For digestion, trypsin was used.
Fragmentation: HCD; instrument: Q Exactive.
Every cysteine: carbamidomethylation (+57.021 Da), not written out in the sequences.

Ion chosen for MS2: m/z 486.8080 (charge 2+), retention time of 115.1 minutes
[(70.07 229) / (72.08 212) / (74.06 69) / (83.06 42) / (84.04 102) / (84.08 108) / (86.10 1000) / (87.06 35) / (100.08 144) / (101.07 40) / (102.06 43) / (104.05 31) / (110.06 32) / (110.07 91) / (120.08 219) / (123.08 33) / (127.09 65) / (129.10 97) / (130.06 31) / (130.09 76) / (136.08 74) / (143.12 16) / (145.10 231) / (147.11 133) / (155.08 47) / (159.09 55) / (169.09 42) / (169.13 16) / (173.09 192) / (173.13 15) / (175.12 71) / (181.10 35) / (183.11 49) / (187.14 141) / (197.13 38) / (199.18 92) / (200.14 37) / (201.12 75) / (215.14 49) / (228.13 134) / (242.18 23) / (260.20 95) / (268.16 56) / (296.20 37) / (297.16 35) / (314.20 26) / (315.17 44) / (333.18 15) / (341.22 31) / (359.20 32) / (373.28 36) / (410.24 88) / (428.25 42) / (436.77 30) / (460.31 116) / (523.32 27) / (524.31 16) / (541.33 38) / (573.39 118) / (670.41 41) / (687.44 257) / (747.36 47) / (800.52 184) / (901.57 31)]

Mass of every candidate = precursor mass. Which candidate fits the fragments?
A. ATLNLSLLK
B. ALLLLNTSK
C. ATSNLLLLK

Answer: A
Tally of matched b and y ions: 9 for A, 2 for B and 6 for C.

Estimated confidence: almost certain
Fragment assignments: 74.06 imm. T; 84.08 imm. K-NH3; 86.10 imm. L/I; 87.06 imm. N; 129.10 y1-H2O; 130.09 y1-NH3; 145.10 a2; 147.11 y1; 155.08 b2-H2O; 173.09 b2; 173.13 internal LS-CO; 183.11 internal LS-H2O; 187.14 internal TL-CO; 197.13 internal TL-H2O; 200.14 internal LN-CO; 201.12 internal LS; 215.14 internal TL; 228.13 internal LN; 242.18 y2-H2O; 260.20 y2; 268.16 b3-H2O; 296.20 internal LSL-H2O; 297.16 internal NLS-H2O; 314.20 internal LSL; 315.17 internal NLS; 341.22 internal LNL; 373.28 y3; 428.25 internal LNLS; 460.31 y4; 573.39 y5; 670.41 y6-NH3; 687.44 y6; 800.52 y7; 901.57 y8